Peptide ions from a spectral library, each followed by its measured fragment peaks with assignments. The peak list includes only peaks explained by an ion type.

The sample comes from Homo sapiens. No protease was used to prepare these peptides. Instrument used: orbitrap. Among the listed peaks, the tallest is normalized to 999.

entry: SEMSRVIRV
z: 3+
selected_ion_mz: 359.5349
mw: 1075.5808
mz: [84.05, 86.10, 102.06, 104.05, 112.09, 189.09, 217.08, 387.27, 712.45, 729.47, 842.50, 860.52, 989.56]
RelativeIntensity: [134, 161, 32, 62, 33, 221, 83, 29, 69, 171, 53, 999, 378]
annotation: ["immonium E-H2O", "immonium L/I", "immonium E", "immonium M", "immonium R-NH3", "a2", "b2", "y3", "y6-NH3", "y6", "y7-H2O", "y7", "y8"]
Match confidence: secure, 99%

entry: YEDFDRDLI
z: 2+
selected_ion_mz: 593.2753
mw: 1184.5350
mz: [84.04, 86.10, 102.06, 120.08, 132.10, 136.08, 265.12, 293.11, 408.14, 471.19, 516.31, 534.23, 631.34, 778.42, 875.42, 893.44, 941.36, 1004.47, 1022.48, 1026.46, 1054.45]
RelativeIntensity: [29, 323, 74, 105, 66, 937, 488, 160, 58, 21, 114, 25, 111, 314, 20, 999, 173, 107, 323, 144, 45]
annotation: ["immonium E-H2O", "immonium L/I", "immonium E", "immonium F", "y1", "immonium Y", "a2", "b2", "b3", "b7++", "y4", "int(DFDR)", "y5", "y6", "y7-H2O", "y7", "b7", "y8-H2O", "y8", "a8", "b8"]
Match confidence: secure, 99%